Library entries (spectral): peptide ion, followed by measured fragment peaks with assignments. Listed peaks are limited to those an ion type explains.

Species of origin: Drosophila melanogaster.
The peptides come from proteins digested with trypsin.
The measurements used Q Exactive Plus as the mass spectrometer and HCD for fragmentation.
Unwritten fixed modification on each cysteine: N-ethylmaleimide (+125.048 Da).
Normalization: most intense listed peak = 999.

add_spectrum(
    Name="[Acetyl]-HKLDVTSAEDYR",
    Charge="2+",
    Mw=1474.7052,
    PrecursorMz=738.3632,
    peak_mz=np.array([110.072, 136.076, 152.082, 175.119, 180.077, 290.162, 308.172, 338.183, 403.246, 421.255, 518.273, 635.350, 648.827, 729.355, 740.320, 841.369, 940.437, 1055.465, 1120.527, 1138.537, 1168.550]),
    intensity=np.array([120, 44, 29, 48, 24, 310, 114, 335, 74, 24, 34, 23, 31, 999, 23, 63, 61, 112, 84, 52, 401]),
    ion=["imm(H)", "imm(Y)", "a1", "y1", "b1", "b2-H2O", "b2", "y2", "b3-H2O", "b3", "b4-H2O", "b5", "y11²⁺", "prec-H2O²⁺", "y6", "y7", "y8", "y9", "b10-H2O", "b10", "y10"]
)
Match confidence: 0.85

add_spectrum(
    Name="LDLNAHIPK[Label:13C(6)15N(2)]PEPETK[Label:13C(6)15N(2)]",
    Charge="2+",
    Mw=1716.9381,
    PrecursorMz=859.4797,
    peak_mz=np.array([256.175, 482.271, 527.284, 636.347, 664.343, 688.880, 708.366, 731.894, 745.422, 749.431, 777.426, 782.421, 850.476, 850.969, 923.519, 941.528, 1054.612, 1191.671, 1236.683]),
    intensity=np.array([186, 415, 77, 123, 402, 77, 276, 89, 387, 126, 752, 120, 184, 210, 65, 999, 186, 150, 199]),
    ion=["y2", "y4", "b5", "a6", "b6", "y12²⁺", "y6", "b13²⁺", "y13²⁺", "a7", "b7", "b14²⁺", "prec-H2O²⁺", "prec-NH3²⁺", "y8-H2O", "y8", "y9", "y10", "b11"]
)
Match confidence: 0.99

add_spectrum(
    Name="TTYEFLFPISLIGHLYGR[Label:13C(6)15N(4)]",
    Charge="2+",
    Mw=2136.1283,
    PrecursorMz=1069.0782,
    peak_mz=np.array([185.128, 242.149, 293.113, 348.156, 405.212, 440.182, 477.199, 495.209, 518.297, 553.266, 614.283, 618.364, 624.267, 642.278, 655.361, 691.895, 712.379, 727.366, 737.351, 755.363, 825.462, 884.420, 902.430, 938.549, 1025.579, 1138.663, 1235.716, 1382.784, 1495.868, 1642.938]),
    intensity=np.array([32, 35, 63, 54, 46, 60, 31, 80, 37, 28, 30, 51, 70, 73, 29, 46, 96, 28, 87, 84, 56, 66, 58, 36, 91, 32, 999, 375, 124, 66]),
    ion=["y1", "y2", "internal-YE", "b3-H2O", "y3", "internal-YEF", "b4-H2O", "b4", "y4", "internal-YEFL", "a5", "y11²⁺", "b5-H2O", "b5", "y5", "y12²⁺", "y6", "a6", "b6-H2O", "b6", "y7", "b7-H2O", "b7", "y8", "y9", "y10", "y11", "y12", "y13", "y14"]
)
Match confidence: 0.99

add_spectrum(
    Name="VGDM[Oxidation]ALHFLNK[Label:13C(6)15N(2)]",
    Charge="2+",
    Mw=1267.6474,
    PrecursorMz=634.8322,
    peak_mz=np.array([110.072, 120.081, 129.102, 137.117, 155.127, 157.097, 252.144, 269.170, 272.124, 320.092, 382.254, 391.128, 419.160, 467.273, 490.197, 499.273, 524.787, 529.324, 553.297, 556.787, 585.298, 602.832, 603.282, 625.826, 666.382, 740.340, 779.466, 850.503, 887.408, 936.494, 1000.492, 1114.535, 1169.588]),
    intensity=np.array([81, 76, 66, 474, 354, 92, 127, 574, 203, 87, 200, 82, 68, 81, 71, 218, 86, 337, 196, 252, 607, 999, 69, 169, 413, 166, 211, 229, 153, 86, 199, 125, 85]),
    ion=["imm(H)", "imm(F)", "a2", "y1-H2O", "y1", "b2", "y2-NH3", "y2", "b3", "internal-GDM[Oxidation]", "y3", "internal-GDM[Oxidation]A", "b4", "y8-CH4SO²⁺", "b5", "y8²⁺", "y9-CH4SO²⁺", "y4", "y10-CH4SO²⁺", "y9²⁺", "y10²⁺", "prec-CH4SO²⁺", "b6", "prec-H2O²⁺", "y5", "b7", "y6", "y7", "b8", "b9-CH4SO", "b9", "b10", "y10"]
)
Match confidence: 0.99